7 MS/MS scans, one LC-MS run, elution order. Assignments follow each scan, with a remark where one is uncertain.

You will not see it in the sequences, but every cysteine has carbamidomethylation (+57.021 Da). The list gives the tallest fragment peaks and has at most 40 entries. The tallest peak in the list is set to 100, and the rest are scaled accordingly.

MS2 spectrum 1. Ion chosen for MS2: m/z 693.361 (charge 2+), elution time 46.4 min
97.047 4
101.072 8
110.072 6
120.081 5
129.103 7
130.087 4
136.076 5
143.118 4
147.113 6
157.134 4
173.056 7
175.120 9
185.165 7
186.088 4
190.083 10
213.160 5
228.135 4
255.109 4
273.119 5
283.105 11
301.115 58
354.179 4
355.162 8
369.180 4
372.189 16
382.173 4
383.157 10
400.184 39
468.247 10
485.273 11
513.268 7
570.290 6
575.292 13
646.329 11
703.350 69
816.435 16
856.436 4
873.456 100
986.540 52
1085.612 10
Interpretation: N[Deamidated]GQVIGIGAGQQSR
Chance of being right: 98%
Modified residues: deamidation on N1
Cleavages seen: 9 of 13
Protein match: Bifunctional purine biosynthesis protein ATIC (ATIC, P31939)
Residues whose order the peaks leave open: N1-G2, G10-S13
Peak assignments:
97.047 4 ?
101.072 8 Imm-Q
110.072 6 ?
120.081 5 ?
129.103 7 ?
130.087 4 ?
136.076 5 ?
143.118 4 ?
147.113 6 ?
157.134 4 ?
173.056 7 b2
175.120 9 y1
185.165 7 VI-28 internal
186.088 4 GQ internal
190.083 10 ?
213.160 5 VI internal
228.135 4 QV internal
255.109 4 ?
273.119 5 a3
283.105 11 b3-18
301.115 58 b3
354.179 4 ?
355.162 8 ?
369.180 4 ?
372.189 16 a4
382.173 4 b4-18
383.157 10 b4-17
400.184 39 b4
468.247 10 ?
485.273 11 a5
513.268 7 b5
570.290 6 b6
575.292 13 y5
646.329 11 y6
703.350 69 y7
816.435 16 y8
856.436 4 y9-17
873.456 100 y9
986.540 52 y10
1085.612 10 y11

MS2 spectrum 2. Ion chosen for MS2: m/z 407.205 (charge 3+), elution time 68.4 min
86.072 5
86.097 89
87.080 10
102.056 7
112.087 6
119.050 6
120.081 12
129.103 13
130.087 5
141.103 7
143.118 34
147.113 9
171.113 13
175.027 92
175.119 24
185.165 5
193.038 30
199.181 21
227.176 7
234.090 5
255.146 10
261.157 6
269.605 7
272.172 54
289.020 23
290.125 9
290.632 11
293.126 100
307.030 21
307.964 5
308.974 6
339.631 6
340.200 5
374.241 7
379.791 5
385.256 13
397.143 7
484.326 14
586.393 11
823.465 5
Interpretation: AVAQALEVIPR + an iron(III) ion in place of three protons (+52.911 Da) (site open)
Chance of being right: 90%
Protein match: T-complex protein 1 subunit gamma (CCT3, P49368)
Peak assignments:
86.072 5 ?
86.097 89 Imm-L/I
87.080 10 ?
102.056 7 ?
112.087 6 Imm-R-17
119.050 6 ?
120.081 12 ?
129.103 13 ?
130.087 5 ?
141.103 7 ?
143.118 34 a2
147.113 9 ?
171.113 13 b2
175.027 92 ?
175.119 24 y1
185.165 5 ?
193.038 30 ?
199.181 21 ?
227.176 7 ?
234.090 5 ?
255.146 10 y2-17
261.157 6 ?
269.605 7 ?
272.172 54 y2
289.020 23 ?
290.125 9 ?
290.632 11 ?
293.126 100 ?
307.030 21 ?
307.964 5 ?
308.974 6 ?
339.631 6 ?
340.200 5 ?
374.241 7 ?
379.791 5 ?
385.256 13 y3
397.143 7 ?
484.326 14 y4
586.393 11 ?
823.465 5 ?

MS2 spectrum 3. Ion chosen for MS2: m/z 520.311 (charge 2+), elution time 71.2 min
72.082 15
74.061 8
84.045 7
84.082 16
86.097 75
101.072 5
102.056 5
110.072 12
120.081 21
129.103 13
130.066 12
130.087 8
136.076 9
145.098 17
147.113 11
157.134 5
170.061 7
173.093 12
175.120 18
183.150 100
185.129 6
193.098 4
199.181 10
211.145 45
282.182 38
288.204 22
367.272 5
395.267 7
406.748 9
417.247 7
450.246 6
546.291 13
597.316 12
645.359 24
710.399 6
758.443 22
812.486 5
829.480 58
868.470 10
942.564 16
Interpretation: PLALVEEIR
Chance of being right: 99%
Modified residues: none
Cleavages seen: 8 of 8
Protein match: Cancer-related nucleoside-triphosphatase (NTPCR, Q9BSD7)
Residues whose order the peaks leave open: none
Peak assignments:
72.082 15 Imm-V
74.061 8 ?
84.045 7 Imm-E-18
84.082 16 ?
86.097 75 Imm-L/I
101.072 5 ?
102.056 5 Imm-E
110.072 12 ?
120.081 21 ?
129.103 13 ?
130.066 12 ?
130.087 8 ?
136.076 9 ?
145.098 17 ?
147.113 11 ?
157.134 5 LA-28 internal
170.061 7 ?
173.093 12 ?
175.120 18 y1
183.150 100 a2
185.129 6 LA internal
193.098 4 ?
199.181 10 ?
211.145 45 b2
282.182 38 b3
288.204 22 y2
367.272 5 a4
395.267 7 b4
406.748 9 ?
417.247 7 y3
450.246 6 ?
546.291 13 y4
597.316 12 ?
645.359 24 y5
710.399 6 ?
758.443 22 y6
812.486 5 ?
829.480 58 y7
868.470 10 ?
942.564 16 y8

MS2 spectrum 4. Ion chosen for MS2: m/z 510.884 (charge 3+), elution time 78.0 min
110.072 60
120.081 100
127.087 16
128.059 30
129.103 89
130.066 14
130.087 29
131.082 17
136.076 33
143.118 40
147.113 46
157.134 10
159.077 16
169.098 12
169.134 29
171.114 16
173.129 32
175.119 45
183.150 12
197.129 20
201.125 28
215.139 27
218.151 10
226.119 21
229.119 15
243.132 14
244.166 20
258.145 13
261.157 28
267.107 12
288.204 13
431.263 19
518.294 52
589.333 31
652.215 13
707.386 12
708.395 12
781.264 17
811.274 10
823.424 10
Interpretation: SAIDLEEMASGLNK plus an iron(III) ion in place of three protons (+52.911 Da), site not determined
Chance of being right: 90%
Protein match: Signal recognition particle subunit SRP54 (SRP54, P61011)
Peak assignments:
110.072 60 ?
120.081 100 ?
127.087 16 ?
128.059 30 ?
129.103 89 y1-18
130.066 14 ?
130.087 29 y1-17
131.082 17 y2^2+
136.076 33 ?
143.118 40 ?
147.113 46 y1
157.134 10 ?
159.077 16 b2
169.098 12 ?
169.134 29 ?
171.114 16 ?
173.129 32 ?
175.119 45 ?
183.150 12 ?
197.129 20 ?
201.125 28 ?
215.139 27 ?
218.151 10 ?
226.119 21 ?
229.119 15 ?
243.132 14 ?
244.166 20 a3
258.145 13 SGL internal
261.157 28 y2
267.107 12 ?
288.204 13 ?
431.263 19 y4
518.294 52 y5
589.333 31 y6
652.215 13 ?
707.386 12 ?
708.395 12 ?
781.264 17 ?
811.274 10 b7
823.424 10 ?

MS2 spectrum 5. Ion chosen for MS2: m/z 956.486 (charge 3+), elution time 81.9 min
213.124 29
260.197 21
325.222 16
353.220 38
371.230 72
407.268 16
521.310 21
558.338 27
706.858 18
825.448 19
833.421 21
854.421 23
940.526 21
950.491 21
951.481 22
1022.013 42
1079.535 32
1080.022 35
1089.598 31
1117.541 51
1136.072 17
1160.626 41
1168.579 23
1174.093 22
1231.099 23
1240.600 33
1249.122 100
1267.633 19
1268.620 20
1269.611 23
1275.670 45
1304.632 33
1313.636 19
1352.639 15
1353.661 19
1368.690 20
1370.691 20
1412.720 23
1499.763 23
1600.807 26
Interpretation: KIEPELDGSAQVTSHDASTN[Ammonia-loss]GLINFIK
Chance of being right: 70%
Peak assignments:
213.124 29 ?
260.197 21 y2
325.222 16 ?
353.220 38 b3-18
371.230 72 b3
407.268 16 y3
521.310 21 y4
558.338 27 ?
706.858 18 y13^2+
825.448 19 b7
833.421 21 ?
854.421 23 b16^2+
940.526 21 ?
950.491 21 precursor-18^3+
951.481 22 b9-18
1022.013 42 y20^2+
1079.535 32 y21^2+
1080.022 35 ?
1089.598 31 y10
1117.541 51 b22^2+
1136.072 17 y22^2+
1160.626 41 y11
1168.579 23 b11
1174.093 22 b23^2+
1231.099 23 b24^2+
1240.600 33 y24-17^2+
1249.122 100 y24^2+
1267.633 19 b12
1268.620 20 ?
1269.611 23 ?
1275.670 45 y12
1304.632 33 b25^2+
1313.636 19 y25^2+
1352.639 15 b26-17^2+
1353.661 19 ?
1368.690 20 b13
1370.691 20 ?
1412.720 23 y13
1499.763 23 y14
1600.807 26 y15

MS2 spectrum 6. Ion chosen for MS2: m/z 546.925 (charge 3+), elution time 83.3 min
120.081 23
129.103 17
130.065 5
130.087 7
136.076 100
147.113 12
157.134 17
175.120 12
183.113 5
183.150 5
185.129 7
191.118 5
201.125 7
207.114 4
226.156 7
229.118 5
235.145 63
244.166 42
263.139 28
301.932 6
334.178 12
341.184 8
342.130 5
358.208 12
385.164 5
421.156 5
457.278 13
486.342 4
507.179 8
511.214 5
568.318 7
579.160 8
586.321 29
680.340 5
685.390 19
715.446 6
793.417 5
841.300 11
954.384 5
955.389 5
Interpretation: VYALPEDLVEVNPK and an iron(III) ion in place of three protons (+52.911 Da), position not fixed by the fragments
Chance of being right: 90%
Protein match: Plastin-2 (LCP1, P13796)
Peak assignments:
120.081 23 ?
129.103 17 y1-18
130.065 5 ?
130.087 7 y1-17
136.076 100 Imm-Y
147.113 12 y1
157.134 17 AL-28 internal
175.120 12 ?
183.113 5 ?
183.150 5 ?
185.129 7 AL internal
191.118 5 ?
201.125 7 DL-28 internal
207.114 4 ?
226.156 7 y2-18
229.118 5 DL internal
235.145 63 a2
244.166 42 y2
263.139 28 b2
301.932 6 ?
334.178 12 b3
341.184 8 y3-17
342.130 5 ?
358.208 12 y3
385.164 5 ?
421.156 5 ?
457.278 13 y4
486.342 4 ?
507.179 8 ?
511.214 5 ?
568.318 7 ?
579.160 8 ?
586.321 29 y5
680.340 5 ?
685.390 19 y6
715.446 6 ?
793.417 5 ?
841.300 11 b7
954.384 5 b8
955.389 5 b8 isotope

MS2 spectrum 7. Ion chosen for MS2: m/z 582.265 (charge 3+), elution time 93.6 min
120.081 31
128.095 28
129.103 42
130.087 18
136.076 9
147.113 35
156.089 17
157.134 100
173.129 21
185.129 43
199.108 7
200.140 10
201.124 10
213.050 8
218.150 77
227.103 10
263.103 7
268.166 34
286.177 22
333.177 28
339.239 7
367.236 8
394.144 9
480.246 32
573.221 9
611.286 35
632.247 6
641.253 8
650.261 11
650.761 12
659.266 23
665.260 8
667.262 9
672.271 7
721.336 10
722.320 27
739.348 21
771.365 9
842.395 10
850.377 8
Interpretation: ALTVPELTQQMFDAK with an iron(III) ion in place of three protons (+52.911 Da); the site is not settled
Chance of being right: 90%
Peak assignments:
120.081 31 Imm-F
128.095 28 ?
129.103 42 y1-18
130.087 18 y1-17
136.076 9 ?
147.113 35 y1
156.089 17 ?
157.134 100 a2
173.129 21 ?
185.129 43 b2
199.108 7 ?
200.140 10 y2-18
201.124 10 y2-17
213.050 8 ?
218.150 77 y2
227.103 10 ?
263.103 7 FD internal
268.166 34 b3-18
286.177 22 b3
333.177 28 y3
339.239 7 ?
367.236 8 b4-18
394.144 9 MFD internal
480.246 32 y4
573.221 9 ?
611.286 35 y5
632.247 6 y10^2+
641.253 8 ?
650.261 11 ?
650.761 12 ?
659.266 23 ?
665.260 8 ?
667.262 9 ?
672.271 7 ?
721.336 10 y6-18
722.320 27 y6-17
739.348 21 y6
771.365 9 ?
842.395 10 ?
850.377 8 y7-17

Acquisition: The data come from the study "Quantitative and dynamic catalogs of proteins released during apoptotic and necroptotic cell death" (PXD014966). The specimen is from Homo sapiens. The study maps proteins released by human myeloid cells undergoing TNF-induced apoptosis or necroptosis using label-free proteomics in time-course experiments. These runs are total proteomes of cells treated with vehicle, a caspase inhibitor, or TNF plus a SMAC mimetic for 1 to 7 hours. The sample: time: 3 h; method: label-free. Digestion was done with trypsin. The experiment used HCD for fragmentation.